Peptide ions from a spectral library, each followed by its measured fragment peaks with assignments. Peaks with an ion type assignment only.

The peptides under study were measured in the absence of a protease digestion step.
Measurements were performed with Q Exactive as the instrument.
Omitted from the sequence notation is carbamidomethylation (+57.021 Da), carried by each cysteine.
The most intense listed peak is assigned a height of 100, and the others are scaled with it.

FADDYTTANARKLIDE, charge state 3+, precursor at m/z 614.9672
```text
• 159.077,45% int. AD-CO
• 185.092,18% int. TT-H2O
• 187.072,9% int. AD
• 191.118,100% a2
• 203.103,33% int. TT
• 219.113,45% b2
• 231.061,11% int. DD
• 263.088,21% y2
• 302.098,23% int. ADD
• 334.140,12% b3
• 394.124,13% int. DDY
• 449.167,10% b4
• 495.173,12% int. DDYT
• 565.812,19% y10++
• 697.867,37% y12++
• 755.383,38% y13++
• 773.453,10% y6
• 782.393,14% b14-NH3++
• 803.887,10% y14-H2O++
• 812.895,56% y14++
• 844.494,16% y7
• 848.412,33% b15++
• 958.530,28% y8
• 1029.569,47% y9
• 1113.589,13% y10-NH3
• 1130.614,69% y10
• 1231.669,38% y11
```
P(correct): 99%

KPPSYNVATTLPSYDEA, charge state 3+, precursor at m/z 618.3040
```text
• 157.097,20% int. PS-CO
• 167.082,20% int. PS-H2O
• 185.092,41% int. PS
• 201.087,44% y2-H2O
• 203.103,19% int. TT
• 217.082,8% int. DE-CO
• 223.108,8% int. SY-CO
• 226.155,8% b2
• 245.077,30% int. DE
• 251.103,10% int. SY
• 256.130,8% int. ATT-H2O
• 274.140,7% int. ATT
• 279.098,15% int. YD
• 316.114,7% y3-H2O
• 330.145,24% int. PSY-H2O
• 344.177,7% b6++
• 348.156,11% int. PSY
• 366.130,11% int. SYD
• 393.711,13% b7++
• 408.141,8% int. YDE
• 445.209,9% int. PPSY
• 463.183,100% int. PSYD
• 521.272,12% b10-H2O++
• 559.252,15% int. PPSYN
• 573.305,10% b5
• 592.226,24% int. PSYDE
• 658.321,21% int. PPSYNV
• 663.264,10% y6-H2O
• 670.321,14% b6-NH3
• 681.273,45% y6
• 687.346,56% b6
• 758.421,6% a7
• 786.415,48% b7
• 857.454,24% b8
• 940.488,14% b9-H2O
• 958.503,9% b9
• 1041.538,29% b10-H2O
• 1059.547,23% b10
• 1154.624,25% b11-H2O
• 1172.632,27% b11
```
P(correct): 99%